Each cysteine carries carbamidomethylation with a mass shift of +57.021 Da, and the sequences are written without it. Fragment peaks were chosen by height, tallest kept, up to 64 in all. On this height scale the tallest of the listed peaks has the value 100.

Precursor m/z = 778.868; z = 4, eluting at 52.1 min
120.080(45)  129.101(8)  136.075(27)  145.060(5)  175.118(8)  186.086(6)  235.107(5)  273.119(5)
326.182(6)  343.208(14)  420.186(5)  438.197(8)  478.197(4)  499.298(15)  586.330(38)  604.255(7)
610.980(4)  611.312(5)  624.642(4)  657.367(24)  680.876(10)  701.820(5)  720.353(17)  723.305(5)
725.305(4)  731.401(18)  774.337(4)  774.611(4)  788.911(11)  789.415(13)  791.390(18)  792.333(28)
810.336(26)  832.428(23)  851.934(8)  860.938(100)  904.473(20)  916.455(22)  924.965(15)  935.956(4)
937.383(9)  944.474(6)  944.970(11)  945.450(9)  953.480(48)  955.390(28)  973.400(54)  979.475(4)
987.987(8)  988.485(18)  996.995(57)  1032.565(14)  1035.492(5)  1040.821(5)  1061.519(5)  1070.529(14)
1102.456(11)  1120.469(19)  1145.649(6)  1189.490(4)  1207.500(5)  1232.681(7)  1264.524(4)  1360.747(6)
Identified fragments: 175.118 is y1 +R; 720.353 is y6; 791.390 is y7 +A; 904.473 is y8 +L; 1032.565 is y9 +K; 1145.649 is y10 +L; 1232.681 is y11 +S; 1360.747 is y13 +GA; 680.876 is y13++; 731.401 is y14++ +T; 788.911 is y15++ +D; 832.428 is y16++ +S; 860.938 is y17++ +G; 924.965 is y18++ +Q; 953.480 is y19++ +G; 996.995 is y20++ +S; 1070.529 is y21++ +F; 438.197 is b5; 723.305 is b10; 810.336 is b11 +S; 973.400 is b12 +Y; 1120.469 is b13 +F; 1207.500 is b14 +S; 1264.524 is b15 +G; 851.934 is y17-H2O++; 916.455 is y18-NH3++; 944.474 is y19-H2O++; 944.970 is y19-NH3++; 987.987 is y20-H2O++; 988.485 is y20-NH3++; 1061.519 is y21-H2O++; 420.186 is b5-H2O; 792.333 is b11-H2O; 955.390 is b12-H2O; 1102.456 is b13-H2O; 1189.490 is b14-H2O; 774.611 is precursor-NH3++++; 145.060 is internal-GS; 186.086 is internal-GQ; 235.107 is internal-FS; 273.119 is internal-SGQ; 120.080 is immonium F; 136.075 is immonium Y; 789.415 is y15++ 13C
Shortlist:
1. GPGPEGGGGGSYFSGQGSDTGASLKLASSELER | 95%
Calculated mass: 3111.4381 Da
Bond coverage: 19 of 32
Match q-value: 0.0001
Protein: Transcription factor JunB (JUNB, P17275)
Protein positions: 57-89
Protein's organism: Homo sapiens
Neutral mass: 3111.443 Da
Order taken from the database: G1-E5, G21-A22, S28-E32

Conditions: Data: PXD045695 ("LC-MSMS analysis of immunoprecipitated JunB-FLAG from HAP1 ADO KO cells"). The sample comes from Homo sapiens. Experimental condition: strain: HAP1; material: cells; genotype: ADO knockout, transfected with JUNB-FLAG plasmid; health: chronic myelogenous leukemia derived cell line; treatment: non-targeting control siRNA; dose: 25 nM siRNA; medium: IMDM; extract: JUNB-FLAG immunoprecipitation (Flag-Trap), Arg-C digest. The mass spectrometer used was Orbitrap Eclipse, with HCD as the fragmentation method.